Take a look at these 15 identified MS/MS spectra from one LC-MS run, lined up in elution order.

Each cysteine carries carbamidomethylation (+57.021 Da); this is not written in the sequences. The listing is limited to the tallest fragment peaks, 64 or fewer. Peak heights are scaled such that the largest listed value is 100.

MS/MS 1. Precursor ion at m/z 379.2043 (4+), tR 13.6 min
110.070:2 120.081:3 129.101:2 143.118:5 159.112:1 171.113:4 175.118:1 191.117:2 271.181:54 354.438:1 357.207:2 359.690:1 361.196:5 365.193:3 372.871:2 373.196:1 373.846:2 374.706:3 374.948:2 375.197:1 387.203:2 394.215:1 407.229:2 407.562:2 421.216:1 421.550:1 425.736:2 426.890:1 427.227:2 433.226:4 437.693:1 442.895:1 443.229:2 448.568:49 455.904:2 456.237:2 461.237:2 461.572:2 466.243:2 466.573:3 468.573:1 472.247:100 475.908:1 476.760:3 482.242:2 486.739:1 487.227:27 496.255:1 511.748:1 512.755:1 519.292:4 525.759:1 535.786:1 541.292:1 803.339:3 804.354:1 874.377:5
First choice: VAYRSSHGDLRPR (secure, 99%)
Monoisotopic mass: 1512.7910 Da
Intensity explained: 75%
Neutral mass: 1512.788 Da
Annotation:
175.118  y1
271.181  y4 2+
357.207  y6 2+
425.736  y7 2+
394.215  y10 3+
448.568  y11 3+
472.247  y12 3+
354.438  y12 4+
171.113  b2
487.227  b9 2+
143.118  a2
374.706  precursor-H2O 4+
374.948  precursor-NH3 4+
110.070  imm(H)
375.197  precursor-NH3 4+ iso1

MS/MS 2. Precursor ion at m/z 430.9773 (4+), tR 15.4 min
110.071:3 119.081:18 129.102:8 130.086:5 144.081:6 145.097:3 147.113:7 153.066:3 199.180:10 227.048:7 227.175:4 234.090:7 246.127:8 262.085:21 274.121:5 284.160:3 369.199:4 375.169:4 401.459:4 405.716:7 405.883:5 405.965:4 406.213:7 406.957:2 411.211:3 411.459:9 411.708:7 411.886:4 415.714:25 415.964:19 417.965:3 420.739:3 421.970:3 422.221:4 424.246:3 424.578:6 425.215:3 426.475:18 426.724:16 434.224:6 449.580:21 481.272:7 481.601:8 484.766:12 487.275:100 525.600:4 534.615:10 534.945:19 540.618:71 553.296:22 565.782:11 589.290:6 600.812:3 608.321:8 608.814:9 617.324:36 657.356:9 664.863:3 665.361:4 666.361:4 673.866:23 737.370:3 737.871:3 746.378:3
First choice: TCLIQHQRIHTGEK (secure, 99%)
Monoisotopic mass: 1719.8839 Da
Intensity explained: 68%
Neutral mass: 1719.880 Da
Annotation:
147.113  y1
434.224  y4
420.739  y7 2+
484.766  y8 2+
553.296  y9 2+
369.199  y9 3+
617.324  y10 2+
411.886  y10 3+
673.866  y11 2+
449.580  y11 3+
487.275  y12 3+
540.618  y13 3+
405.716  y13 4+
262.085  b2
375.169  b3
525.600  b13 3+
129.102  y1-H2O
130.086  y1-NH3
666.361  y6-H2O
608.321  y10-H2O 2+
608.814  y10-NH3 2+
664.863  y11-H2O 2+
234.090  a2
426.475  precursor-H2O 4+
426.724  precursor-NH3 4+
199.180  internal-LI-CO
227.175  internal-LI
246.127  internal-CL-CO
274.121  internal-CL
110.071  imm(H)
405.965  y13 4+ iso1
406.213  y13 4+ iso2
665.361  y11-H2O 2+ iso1

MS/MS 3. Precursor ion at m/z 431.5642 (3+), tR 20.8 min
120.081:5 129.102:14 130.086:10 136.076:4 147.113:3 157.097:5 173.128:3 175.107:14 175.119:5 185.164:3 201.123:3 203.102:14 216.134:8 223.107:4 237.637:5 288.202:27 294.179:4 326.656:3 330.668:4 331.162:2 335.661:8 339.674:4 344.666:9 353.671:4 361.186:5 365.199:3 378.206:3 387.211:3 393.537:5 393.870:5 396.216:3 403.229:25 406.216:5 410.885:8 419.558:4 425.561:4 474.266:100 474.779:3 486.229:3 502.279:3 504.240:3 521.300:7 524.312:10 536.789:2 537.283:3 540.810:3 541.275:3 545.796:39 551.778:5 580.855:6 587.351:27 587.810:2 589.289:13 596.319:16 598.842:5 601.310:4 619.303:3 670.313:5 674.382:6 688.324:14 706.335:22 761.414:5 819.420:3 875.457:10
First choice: TTSKNSSIADLR (secure, 99%)
Monoisotopic mass: 1291.6732 Da
Intensity explained: 68%
Neutral mass: 1291.671 Da
Annotation:
175.119  y1
288.202  y2
403.229  y3
474.266  y4
237.637  y4 2+
587.351  y5
294.179  y5 2+
674.382  y6
761.414  y7
875.457  y8
502.279  y9 2+
545.796  y10 2+
596.319  y11 2+
203.102  b2
619.303  b6
706.335  b7
353.671  b7 2+
819.420  b8
536.789  y10-H2O 2+
537.283  y10-NH3 2+
587.810  y11-NH3 2+
688.324  b7-H2O
344.666  b7-H2O 2+
175.107  a2
425.561  precursor-H2O 3+
173.128  internal-SI-CO
201.123  internal-SI
216.134  internal-SK

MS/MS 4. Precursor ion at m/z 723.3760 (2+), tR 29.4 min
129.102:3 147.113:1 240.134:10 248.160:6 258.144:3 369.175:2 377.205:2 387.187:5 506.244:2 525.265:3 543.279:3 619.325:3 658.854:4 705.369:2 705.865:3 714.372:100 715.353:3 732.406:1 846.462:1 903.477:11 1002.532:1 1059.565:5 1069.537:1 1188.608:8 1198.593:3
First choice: EKEGVGNILEETK (secure, 99%)
Monoisotopic mass: 1444.7409 Da
Intensity explained: 94%
Neutral mass: 1444.737 Da
Annotation:
147.113  y1
248.160  y2
377.205  y3
506.244  y4
619.325  y5
732.406  y6
846.462  y7
903.477  y8
1059.565  y10
1188.608  y11
658.854  y12 2+
258.144  b2
387.187  b3
543.279  b5
1198.593  b11
129.102  y1-H2O
240.134  b2-H2O
369.175  b3-H2O
525.265  b5-H2O
714.372  precursor-H2O 2+

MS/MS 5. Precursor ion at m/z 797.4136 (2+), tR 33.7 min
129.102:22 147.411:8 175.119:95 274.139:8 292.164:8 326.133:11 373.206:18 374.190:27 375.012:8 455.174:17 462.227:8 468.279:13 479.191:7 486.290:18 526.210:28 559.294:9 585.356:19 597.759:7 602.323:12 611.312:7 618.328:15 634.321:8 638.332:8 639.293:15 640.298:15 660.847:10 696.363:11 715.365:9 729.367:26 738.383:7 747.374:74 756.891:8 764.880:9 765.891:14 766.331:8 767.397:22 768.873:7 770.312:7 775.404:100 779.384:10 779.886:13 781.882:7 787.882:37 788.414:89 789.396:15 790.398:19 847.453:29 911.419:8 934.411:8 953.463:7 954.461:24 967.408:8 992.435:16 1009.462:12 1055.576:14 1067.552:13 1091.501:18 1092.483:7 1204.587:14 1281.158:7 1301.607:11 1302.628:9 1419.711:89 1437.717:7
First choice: TTAVLVFDERTADR (secure, 99%)
Monoisotopic mass: 1592.8158 Da
Intensity explained: 49%
Neutral mass: 1592.813 Da
Annotation:
175.119  y1
462.227  y4
618.328  y5
747.374  y6
1009.462  y8
611.312  y10 2+
660.847  y11 2+
696.363  y12 2+
274.139  b3
373.206  b4
486.290  b5
585.356  b6
847.453  b8
1419.711  b13
729.367  y6-H2O
992.435  y8-NH3
1091.501  y9-NH3
1204.587  y10-NH3
738.383  y13-NH3 2+
468.279  b5-H2O
788.414  precursor-H2O 2+

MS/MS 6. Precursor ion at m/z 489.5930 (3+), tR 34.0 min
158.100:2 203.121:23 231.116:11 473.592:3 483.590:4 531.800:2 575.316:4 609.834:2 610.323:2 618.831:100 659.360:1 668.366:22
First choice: MVSSFAGIREIEK (probable, 90%)
Monoisotopic mass: 1465.7599 Da
Intensity explained: 96%
Neutral mass: 1465.757 Da
Annotation:
531.800  y9 2+
575.316  y10 2+
618.831  y11 2+
668.366  y12 2+
231.116  b2
610.323  y11-NH3 2+
659.360  y12-H2O 2+
203.121  a2
483.590  precursor-H2O 3+

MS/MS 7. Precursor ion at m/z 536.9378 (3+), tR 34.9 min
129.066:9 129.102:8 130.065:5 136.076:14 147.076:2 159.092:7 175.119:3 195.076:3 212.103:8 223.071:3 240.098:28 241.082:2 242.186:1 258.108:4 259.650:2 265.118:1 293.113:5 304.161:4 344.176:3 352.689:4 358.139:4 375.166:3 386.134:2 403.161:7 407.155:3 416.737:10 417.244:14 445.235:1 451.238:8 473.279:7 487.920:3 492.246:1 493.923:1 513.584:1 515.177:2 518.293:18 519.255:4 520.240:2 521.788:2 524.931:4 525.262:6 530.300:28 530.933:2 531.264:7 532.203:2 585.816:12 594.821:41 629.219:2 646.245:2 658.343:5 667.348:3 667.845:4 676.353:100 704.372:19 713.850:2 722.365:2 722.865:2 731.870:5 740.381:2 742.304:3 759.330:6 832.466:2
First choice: EQYENLKWTLER (secure, 99%)
Monoisotopic mass: 1607.7944 Da
Intensity explained: 82%
Neutral mass: 1607.792 Da
Annotation:
175.119  y1
304.161  y2
417.244  y3
518.293  y4
259.650  y4 2+
704.372  y5
352.689  y5 2+
832.466  y6
416.737  y6 2+
473.279  y7 2+
530.300  y8 2+
594.821  y9 2+
676.353  y10 2+
451.238  y10 3+
740.381  y11 2+
493.923  y11 3+
258.108  b2
344.176  y5-NH3 2+
521.788  y8-NH3 2+
585.816  y9-H2O 2+
667.348  y10-H2O 2+
667.845  y10-NH3 2+
731.870  y11-NH3 2+
240.098  b2-H2O
241.082  b2-NH3
403.161  b3-H2O
532.203  b4-H2O
646.245  b5-H2O
759.330  b6-H2O
530.933  precursor-H2O 3+
531.264  precursor-NH3 3+
242.186  internal-LK
265.118  internal-YE-CO
293.113  internal-YE
407.155  internal-YEN
520.240  internal-YENL
136.076  imm(Y)
159.092  imm(W)

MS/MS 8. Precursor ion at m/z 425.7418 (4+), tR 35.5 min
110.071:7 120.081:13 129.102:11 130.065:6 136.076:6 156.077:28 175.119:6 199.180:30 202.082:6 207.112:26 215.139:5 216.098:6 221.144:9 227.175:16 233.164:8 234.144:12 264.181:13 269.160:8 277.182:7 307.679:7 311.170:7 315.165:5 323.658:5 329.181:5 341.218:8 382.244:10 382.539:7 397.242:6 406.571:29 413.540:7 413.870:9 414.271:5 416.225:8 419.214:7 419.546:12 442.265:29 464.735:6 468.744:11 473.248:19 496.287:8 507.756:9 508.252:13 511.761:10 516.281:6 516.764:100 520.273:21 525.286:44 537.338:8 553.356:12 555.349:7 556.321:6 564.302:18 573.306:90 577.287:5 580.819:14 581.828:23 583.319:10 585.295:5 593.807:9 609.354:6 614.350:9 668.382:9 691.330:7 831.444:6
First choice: ILNTILSNYDHKLR (secure, 99%)
Monoisotopic mass: 1698.9417 Da
Intensity explained: 52%
Neutral mass: 1698.938 Da
Annotation:
175.119  y1
553.356  y4
277.182  y4 2+
668.382  y5
831.444  y6
416.225  y6 2+
473.248  y7 2+
516.764  y8 2+
573.306  y9 2+
382.539  y9 3+
227.175  b2
341.218  b3
442.265  b4
555.349  b5
464.735  y7-NH3 2+
507.756  y8-H2O 2+
508.252  y8-NH3 2+
564.302  y9-H2O 2+
537.338  b5-H2O
199.180  a2
414.271  a4
202.082  internal-SN
215.139  internal-TI
216.098  internal-NT
311.170  internal-LNT-H2O
315.165  internal-LSN
329.181  internal-LNT
110.071  imm(H)
136.076  imm(Y)

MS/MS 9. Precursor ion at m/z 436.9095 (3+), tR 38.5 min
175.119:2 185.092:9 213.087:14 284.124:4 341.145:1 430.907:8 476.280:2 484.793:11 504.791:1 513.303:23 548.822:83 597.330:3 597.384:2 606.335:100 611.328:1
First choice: PDAGPAWLRGLR (probable, 90%)
Monoisotopic mass: 1307.7099 Da
Intensity explained: 99%
Neutral mass: 1307.707 Da
Annotation:
175.119  y1
484.793  y8 2+
513.303  y9 2+
548.822  y10 2+
606.335  y11 2+
213.087  b2
284.124  b3
341.145  b4
597.384  y5-NH3
476.280  y8-NH3 2+
504.791  y9-NH3 2+
597.330  y11-H2O 2+
185.092  a2
430.907  precursor-H2O 3+

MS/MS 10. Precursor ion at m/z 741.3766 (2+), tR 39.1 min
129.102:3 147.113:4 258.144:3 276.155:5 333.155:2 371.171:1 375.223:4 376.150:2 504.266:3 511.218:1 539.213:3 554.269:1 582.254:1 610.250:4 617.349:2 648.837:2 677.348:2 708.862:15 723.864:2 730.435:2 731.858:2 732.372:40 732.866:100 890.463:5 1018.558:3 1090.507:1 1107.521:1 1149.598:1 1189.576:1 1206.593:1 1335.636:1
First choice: QGFMKCLLEVEK (secure, 99%)
Monoisotopic mass: 1480.7418 Da
Intensity explained: 86%
Neutral mass: 1480.739 Da
Annotation:
147.113  y1
276.155  y2
375.223  y3
504.266  y4
617.349  y5
730.435  y6
890.463  y7
1018.558  y8
1149.598  y9
648.837  y10 2+
677.348  y11 2+
333.155  b3
1107.521  b9
554.269  b9 2+
1206.593  b10
1335.636  b11
129.102  y1-H2O
258.144  y2-H2O
1090.507  b9-NH3
1189.576  b10-NH3
732.372  precursor-H2O 2+
732.866  precursor-NH3 2+

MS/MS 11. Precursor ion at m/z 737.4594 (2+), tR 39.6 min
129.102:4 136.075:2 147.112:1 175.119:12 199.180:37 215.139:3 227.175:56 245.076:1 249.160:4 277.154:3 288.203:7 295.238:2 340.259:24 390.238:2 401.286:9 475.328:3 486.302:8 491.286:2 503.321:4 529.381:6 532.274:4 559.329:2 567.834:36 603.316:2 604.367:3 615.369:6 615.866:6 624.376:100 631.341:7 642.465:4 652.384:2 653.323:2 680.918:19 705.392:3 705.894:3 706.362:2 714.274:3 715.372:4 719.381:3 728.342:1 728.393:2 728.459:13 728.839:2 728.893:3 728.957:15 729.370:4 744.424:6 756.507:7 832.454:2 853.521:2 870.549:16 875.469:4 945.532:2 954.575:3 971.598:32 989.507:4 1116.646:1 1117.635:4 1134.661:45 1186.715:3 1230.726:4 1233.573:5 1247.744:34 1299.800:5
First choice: IIIYTNNLKIIR (secure, 99%)
Monoisotopic mass: 1472.9079 Da
Intensity explained: 88%
Neutral mass: 1472.904 Da
Annotation:
175.119  y1
288.203  y2
401.286  y3
529.381  y4
642.465  y5
756.507  y6
870.549  y7
971.598  y8
486.302  y8 2+
1134.661  y9
567.834  y9 2+
1247.744  y10
624.376  y10 2+
680.918  y11 2+
227.175  b2
340.259  b3
503.321  b4
604.367  b5
832.454  b7
945.532  b8
1186.715  b10
1299.800  b11
853.521  y7-NH3
954.575  y8-NH3
1116.646  y9-H2O
1117.635  y9-NH3
1230.726  y10-NH3
615.369  y10-H2O 2+
615.866  y10-NH3 2+
199.180  a2
475.328  a4
728.459  precursor-H2O 2+
249.160  internal-IY-CO
277.154  internal-IY
390.238  internal-IIY
491.286  internal-IIYT
136.075  imm(Y)
728.957  precursor-H2O 2+ iso1

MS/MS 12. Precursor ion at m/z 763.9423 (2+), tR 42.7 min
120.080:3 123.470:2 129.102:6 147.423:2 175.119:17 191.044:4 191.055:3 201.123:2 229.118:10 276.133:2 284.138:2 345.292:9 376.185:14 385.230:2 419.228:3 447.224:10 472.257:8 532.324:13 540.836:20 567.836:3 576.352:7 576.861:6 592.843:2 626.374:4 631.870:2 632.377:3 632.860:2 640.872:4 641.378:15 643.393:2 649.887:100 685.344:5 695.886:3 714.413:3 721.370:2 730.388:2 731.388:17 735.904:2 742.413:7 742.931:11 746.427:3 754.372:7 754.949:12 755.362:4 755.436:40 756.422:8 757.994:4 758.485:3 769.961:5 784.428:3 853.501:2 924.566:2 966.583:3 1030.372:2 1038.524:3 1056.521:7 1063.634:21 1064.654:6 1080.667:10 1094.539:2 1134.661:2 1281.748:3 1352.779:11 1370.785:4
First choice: VEFAPLNIQLARR (secure, 99%)
Monoisotopic mass: 1525.8729 Da
Intensity explained: 68%
Neutral mass: 1525.870 Da
Annotation:
175.119  y1
643.393  y5
1080.667  y9
540.836  y9 2+
576.352  y10 2+
649.887  y11 2+
714.413  y12 2+
229.118  b2
376.185  b3
447.224  b4
1352.779  b12
385.230  y3-NH3
626.374  y5-NH3
853.501  y7-NH3
966.583  y8-NH3
1063.634  y9-NH3
532.324  y9-NH3 2+
1134.661  y10-NH3
567.836  y10-NH3 2+
1281.748  y11-NH3
641.378  y11-NH3 2+
754.372  b7-NH3
201.123  a2
419.228  a4
754.949  precursor-H2O 2+
755.436  precursor-NH3 2+
120.080  imm(F)

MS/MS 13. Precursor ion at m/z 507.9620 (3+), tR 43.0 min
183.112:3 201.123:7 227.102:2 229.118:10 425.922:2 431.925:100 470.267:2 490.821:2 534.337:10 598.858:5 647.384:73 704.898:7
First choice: LDPESPVRILNLR (probable, 90%)
Monoisotopic mass: 1520.8675 Da
Intensity explained: 98%
Neutral mass: 1520.864 Da
Annotation:
490.821  y8 2+
534.337  y9 2+
598.858  y10 2+
647.384  y11 2+
431.925  y11 3+
704.898  y12 2+
470.267  y12 3+
229.118  b2
201.123  a2
227.102  internal-PE

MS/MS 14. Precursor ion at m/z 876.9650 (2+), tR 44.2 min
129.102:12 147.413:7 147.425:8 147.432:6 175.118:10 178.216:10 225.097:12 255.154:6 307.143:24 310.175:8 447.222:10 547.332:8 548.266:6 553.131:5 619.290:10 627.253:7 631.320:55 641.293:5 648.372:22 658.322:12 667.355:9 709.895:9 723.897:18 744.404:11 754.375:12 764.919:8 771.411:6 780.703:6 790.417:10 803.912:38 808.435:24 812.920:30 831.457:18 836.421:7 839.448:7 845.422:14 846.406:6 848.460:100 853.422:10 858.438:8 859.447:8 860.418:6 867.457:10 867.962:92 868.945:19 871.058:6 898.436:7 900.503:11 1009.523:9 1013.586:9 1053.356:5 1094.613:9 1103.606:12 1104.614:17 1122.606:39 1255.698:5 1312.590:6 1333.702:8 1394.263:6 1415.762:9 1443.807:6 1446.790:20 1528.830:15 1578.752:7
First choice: HSLCELLRIPNICK (secure, 99%)
Monoisotopic mass: 1751.9175 Da
Intensity explained: 47%
Neutral mass: 1751.915 Da
Annotation:
307.143  y2
631.320  y5
744.404  y6
900.503  y7
1013.586  y8
1528.830  y12
764.919  y12 2+
808.435  y13 2+
225.097  b2
627.253  b5
853.422  b7
1009.523  b8
1122.606  b9
1333.702  b11
667.355  b11 2+
1446.790  b12
723.897  b12 2+
803.912  b13 2+
129.102  y1-H2O
1094.613  a9
867.962  precursor-H2O 2+

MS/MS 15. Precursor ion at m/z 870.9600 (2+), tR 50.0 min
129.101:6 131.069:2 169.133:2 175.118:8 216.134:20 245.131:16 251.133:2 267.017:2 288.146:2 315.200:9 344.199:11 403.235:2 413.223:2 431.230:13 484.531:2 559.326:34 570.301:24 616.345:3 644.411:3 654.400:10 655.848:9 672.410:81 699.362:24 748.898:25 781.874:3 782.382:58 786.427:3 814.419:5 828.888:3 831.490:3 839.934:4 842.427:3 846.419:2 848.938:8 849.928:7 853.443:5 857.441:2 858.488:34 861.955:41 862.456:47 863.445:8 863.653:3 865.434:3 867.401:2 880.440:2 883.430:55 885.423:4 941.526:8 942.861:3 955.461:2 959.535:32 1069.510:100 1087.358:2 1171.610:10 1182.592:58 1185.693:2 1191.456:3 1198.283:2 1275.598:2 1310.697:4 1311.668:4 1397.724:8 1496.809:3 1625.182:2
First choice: LMVSKIWTPDTFFR (secure, 99%)
Monoisotopic mass: 1739.9069 Da
Intensity explained: 87%
Neutral mass: 1739.905 Da
Annotation:
175.118  y1
570.301  y4
782.382  y6
883.430  y7
1069.510  y8
1182.592  y9
1310.697  y10
655.848  y10 2+
1397.724  y11
699.362  y11 2+
748.898  y12 2+
814.419  y13 2+
245.131  b2
344.199  b3
431.230  b4
559.326  b5
672.410  b6
858.488  b7
959.535  b8
1171.610  b10
413.223  b4-H2O
654.400  b6-H2O
941.526  b8-H2O
403.235  a4
644.411  a6
861.955  precursor-H2O 2+
216.134  internal-SK
315.200  internal-VSK
862.456  precursor-H2O 2+ iso1

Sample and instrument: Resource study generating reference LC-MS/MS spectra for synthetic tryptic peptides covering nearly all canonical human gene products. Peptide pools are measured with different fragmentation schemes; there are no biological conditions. The sample: run type: standard. Fragmentation: HCD. Source: synthetic peptides.